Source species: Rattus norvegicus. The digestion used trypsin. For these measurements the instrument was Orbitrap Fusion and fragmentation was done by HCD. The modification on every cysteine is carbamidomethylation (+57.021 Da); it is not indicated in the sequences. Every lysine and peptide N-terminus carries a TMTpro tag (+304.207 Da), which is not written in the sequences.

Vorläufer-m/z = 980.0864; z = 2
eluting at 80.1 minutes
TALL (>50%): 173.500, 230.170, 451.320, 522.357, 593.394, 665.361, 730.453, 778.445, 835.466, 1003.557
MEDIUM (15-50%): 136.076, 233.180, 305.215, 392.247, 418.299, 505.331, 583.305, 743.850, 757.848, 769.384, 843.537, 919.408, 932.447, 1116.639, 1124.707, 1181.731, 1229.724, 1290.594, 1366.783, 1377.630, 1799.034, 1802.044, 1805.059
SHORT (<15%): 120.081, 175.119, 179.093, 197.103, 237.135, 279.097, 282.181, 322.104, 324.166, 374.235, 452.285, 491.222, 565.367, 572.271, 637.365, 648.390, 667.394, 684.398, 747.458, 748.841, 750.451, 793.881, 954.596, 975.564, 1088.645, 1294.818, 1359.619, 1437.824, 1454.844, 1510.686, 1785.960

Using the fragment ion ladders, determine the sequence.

The precursor ion at m/z 980.0864 carries charge 2+, so its neutral mass is 1958.158 Da.

y series (read from the C-terminus; start 19.018, water plus a proton):
y1 451.320: +432.302 = K(+304.21)
y2 522.357: +71.037 = A
y3 593.394: +71.037 = A
y4 730.453: +137.059 = H
y5 843.537: +113.084 = L/I
y? 1124.707: +281.170 = a stretch of undetermined residues
y? 1181.731: +57.024 = G
y? 1294.818: +113.087 = L/I
y? 1454.844: +160.026 = C(+57.02)
Last y ion to MH+: 504.32 = a mass that would fit L/I + S, or T + V, after taking off the terminal +304.21

b series read N-terminus first; origin at a proton (1.007):
b1 392.247: +391.240 = S with the terminal +304.21
b2 505.331: +113.084 = L/I
b3 665.361: +160.030 = C(+57.02)
b4 778.445: +113.084 = L/I
b5 835.466: +57.021 = G
b7 1003.557: +168.091 = a mass that would fit A + P
b8 1116.639: +113.082 = L/I
b9 1229.724: +113.085 = L/I
b10 1366.783: +137.059 = H
b11 1437.824: +71.041 = A
MH+ - H2O - last b ion: 503.33 = a mass that would fit A + K(+304.21)

Putting the steps together: SLCLG<gap 168.091>LLHAAK. This is not a full sequence. I and L are not distinguished.

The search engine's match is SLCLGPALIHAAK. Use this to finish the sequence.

PA accounts for the 168.091 gap (calc. 168.090).
The whole peptide comes to 1958.163 Da, against 1958.158 measured.

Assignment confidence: high, 99%
Ions assigned: [(282.18, "int PAL"), (305.22, "whole tag"), (392.25, "b1"), (451.32, "y1"), (505.33, "b2"), (522.36, "y2"), (593.39, "y3"), (637.37, "a3"), (665.36, "b3"), (730.45, "y4"), (750.45, "a4"), (778.45, "b4"), (835.47, "b5"), (843.54, "y5"), (975.56, "a7"), (1003.56, "b7"), (1088.65, "a8"), (1116.64, "b8"), (1124.71, "y8"), (1181.73, "y9"), (1229.72, "b9"), (1294.82, "y10"), (1366.78, "b10"), (1437.82, "b11"), (1454.84, "y11")]